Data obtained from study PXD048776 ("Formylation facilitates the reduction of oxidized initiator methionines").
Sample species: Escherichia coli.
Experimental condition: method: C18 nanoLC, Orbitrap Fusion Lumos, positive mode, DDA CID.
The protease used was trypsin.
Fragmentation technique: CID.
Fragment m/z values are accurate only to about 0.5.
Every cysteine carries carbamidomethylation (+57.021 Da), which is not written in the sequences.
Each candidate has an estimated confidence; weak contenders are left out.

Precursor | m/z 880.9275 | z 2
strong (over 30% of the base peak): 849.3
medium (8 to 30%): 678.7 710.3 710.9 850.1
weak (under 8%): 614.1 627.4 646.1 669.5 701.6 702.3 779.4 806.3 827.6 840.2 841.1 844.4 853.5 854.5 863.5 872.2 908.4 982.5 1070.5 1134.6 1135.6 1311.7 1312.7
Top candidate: LIDERPEEVTEM(ox)QR (prob. 90%)
Calculated mass: 1759.8411 Da | Mass error: -0.3 ppm | Explained intensity: 18% | Backbone bonds with an ion: 6 of 13 | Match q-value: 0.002 | Species: Escherichia coli | Neutral mass: 1759.840 Da | Specificity: one end was not made by the enzyme | Order not fixed by the main ion series: L1-D3, P6-E7, V9-E11, M12-R14
Labelled peaks:
mz,ion
779.4,y(6)
1134.6,y(9)
646.1,y(10)++
710.3,y(11)++
853.5,b(7)
982.5,b(8)
1311.7,b(11)
701.6,y(11)-H2O++
854.5,b(7) isotope
1135.6,y(9) isotope
1312.7,b(11) isotope